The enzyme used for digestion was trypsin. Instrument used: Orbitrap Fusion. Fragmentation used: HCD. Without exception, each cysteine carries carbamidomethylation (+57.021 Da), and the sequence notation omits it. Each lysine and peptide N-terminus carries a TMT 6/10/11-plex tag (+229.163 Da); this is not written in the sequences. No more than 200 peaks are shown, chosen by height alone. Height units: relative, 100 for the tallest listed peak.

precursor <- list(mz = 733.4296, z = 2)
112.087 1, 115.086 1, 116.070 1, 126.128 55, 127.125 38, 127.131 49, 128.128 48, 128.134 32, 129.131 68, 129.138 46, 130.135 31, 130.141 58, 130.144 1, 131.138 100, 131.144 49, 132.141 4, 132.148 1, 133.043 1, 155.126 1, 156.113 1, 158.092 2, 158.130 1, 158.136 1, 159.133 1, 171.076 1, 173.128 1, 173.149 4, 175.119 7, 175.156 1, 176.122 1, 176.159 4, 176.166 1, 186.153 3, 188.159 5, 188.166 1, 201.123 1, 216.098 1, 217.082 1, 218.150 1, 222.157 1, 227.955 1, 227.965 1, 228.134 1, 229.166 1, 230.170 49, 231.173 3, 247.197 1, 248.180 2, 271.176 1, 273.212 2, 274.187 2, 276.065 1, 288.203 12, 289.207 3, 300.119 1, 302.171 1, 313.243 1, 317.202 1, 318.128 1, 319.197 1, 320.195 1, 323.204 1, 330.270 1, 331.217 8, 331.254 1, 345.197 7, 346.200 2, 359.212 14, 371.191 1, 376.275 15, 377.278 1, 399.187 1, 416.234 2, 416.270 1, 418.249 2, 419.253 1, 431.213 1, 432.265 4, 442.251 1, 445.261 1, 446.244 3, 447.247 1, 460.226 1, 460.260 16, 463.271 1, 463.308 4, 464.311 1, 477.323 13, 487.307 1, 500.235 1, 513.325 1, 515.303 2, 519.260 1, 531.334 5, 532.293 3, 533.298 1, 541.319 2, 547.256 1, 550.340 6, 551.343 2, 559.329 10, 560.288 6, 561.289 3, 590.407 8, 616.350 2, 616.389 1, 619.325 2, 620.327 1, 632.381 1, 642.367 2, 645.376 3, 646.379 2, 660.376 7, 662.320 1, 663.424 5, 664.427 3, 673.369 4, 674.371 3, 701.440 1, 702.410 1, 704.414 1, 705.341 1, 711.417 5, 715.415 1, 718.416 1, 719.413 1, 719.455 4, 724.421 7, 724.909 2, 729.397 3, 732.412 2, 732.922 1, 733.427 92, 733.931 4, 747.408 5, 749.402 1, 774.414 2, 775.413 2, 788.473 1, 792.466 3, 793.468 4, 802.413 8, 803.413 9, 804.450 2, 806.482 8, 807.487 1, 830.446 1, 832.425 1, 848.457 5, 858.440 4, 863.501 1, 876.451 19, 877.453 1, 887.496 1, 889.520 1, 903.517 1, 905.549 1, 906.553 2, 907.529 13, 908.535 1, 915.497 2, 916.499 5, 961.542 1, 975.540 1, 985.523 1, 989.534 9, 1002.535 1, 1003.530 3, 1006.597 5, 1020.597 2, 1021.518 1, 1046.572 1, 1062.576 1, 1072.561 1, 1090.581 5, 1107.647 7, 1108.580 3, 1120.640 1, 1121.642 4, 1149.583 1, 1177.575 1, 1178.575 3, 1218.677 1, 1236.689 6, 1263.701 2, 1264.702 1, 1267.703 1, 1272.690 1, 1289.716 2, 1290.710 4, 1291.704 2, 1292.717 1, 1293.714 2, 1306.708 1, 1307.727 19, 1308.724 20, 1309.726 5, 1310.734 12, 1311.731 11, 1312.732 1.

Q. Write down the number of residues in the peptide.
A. It contains 9 residues.

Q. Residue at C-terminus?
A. K, lysine.

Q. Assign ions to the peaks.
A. 131.138: tag reporter; 733.427: precursor^2; 129.131: tag reporter; 130.141: tag reporter; 126.128: tag reporter; 230.170: tag ion; 131.144: tag reporter; 127.131: tag reporter; 128.128: tag reporter; 129.138: tag reporter; 127.125: tag reporter; 128.134: tag reporter; 130.135: tag reporter; 876.451: b6; 460.260: b2; 376.275: y1; 359.212: b1; 477.323: y2; 907.529: y6; 559.329: b3; 989.534: b7; 806.482: y5; 331.217: a1; 590.407: y3; 1107.647: y8; 660.376: b4; 724.421: precursor-H2O^2; 747.408: b5; 531.334: a3; 1090.581: b8; 848.457: a6; 1006.597: y7; 733.931: precursor^2 iso1; 858.440: b6-H2O; 432.265: a2; 719.455: y4; 132.141: tag reporter iso1; 231.173: tag ion iso1; 729.397: b5-H2O; 724.909: precursor-NH3^2; 642.367: b4-H2O; 541.319: b3-H2O; 201.123: int TV; 961.542: a7; 632.381: a4; 877.453: b6 iso1; 173.128: int TV-CO; 442.251: b2-H2O; 377.278: y1 iso1; 300.119: int TSE-H2O; 889.520: y6-H2O; 130.144: tag reporter; 445.261: y6-H2O^2; 132.148: tag reporter iso1; 719.413: a5; 908.535: y6 iso1; 701.440: y4-H2O; 431.213: int TSEI; 318.128: int TSE; 807.487: y5 iso1; 788.473: y5-H2O; 302.171: int TVT; 217.082: int SE

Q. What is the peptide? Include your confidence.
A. ETVTSEITK
Certainty: high